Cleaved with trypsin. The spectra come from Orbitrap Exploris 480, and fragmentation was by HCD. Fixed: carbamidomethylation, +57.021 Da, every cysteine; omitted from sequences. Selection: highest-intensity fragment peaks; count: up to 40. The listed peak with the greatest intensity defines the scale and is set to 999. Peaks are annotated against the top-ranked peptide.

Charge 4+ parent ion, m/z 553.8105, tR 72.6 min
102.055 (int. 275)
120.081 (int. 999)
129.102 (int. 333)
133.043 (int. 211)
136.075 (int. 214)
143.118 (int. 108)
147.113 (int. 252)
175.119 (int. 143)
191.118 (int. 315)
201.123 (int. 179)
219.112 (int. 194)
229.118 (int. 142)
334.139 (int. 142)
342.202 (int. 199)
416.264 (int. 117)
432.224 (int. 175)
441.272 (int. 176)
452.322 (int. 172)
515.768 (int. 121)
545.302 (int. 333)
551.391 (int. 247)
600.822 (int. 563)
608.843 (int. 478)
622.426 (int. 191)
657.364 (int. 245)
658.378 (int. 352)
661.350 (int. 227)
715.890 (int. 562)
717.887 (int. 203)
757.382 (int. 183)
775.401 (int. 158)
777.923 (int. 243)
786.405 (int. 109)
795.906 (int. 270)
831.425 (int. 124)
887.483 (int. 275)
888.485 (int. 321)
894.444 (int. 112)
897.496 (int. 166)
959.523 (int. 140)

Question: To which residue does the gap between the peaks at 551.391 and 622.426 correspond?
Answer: The residue mass of alanine (A) is 71.037, which matches the gap of 71.035.

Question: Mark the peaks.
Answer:
m/z 102.06: immonium E
m/z 133.04: immonium C(cam)
m/z 136.08: immonium Y
m/z 175.12: y1
m/z 416.26: y3
m/z 452.32: b4
m/z 545.30: y4
m/z 551.39: b5
m/z 608.84: y10++
m/z 622.43: b6
m/z 715.89: y12++
m/z 777.92: b14++
m/z 795.91: y13++
m/z 831.43: y14++

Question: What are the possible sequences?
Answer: KPLLVACDVYRPAAIEQLR, 0.99

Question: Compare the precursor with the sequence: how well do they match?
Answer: By calculation the m/z is 553.8122, which means an error of -3.1 ppm.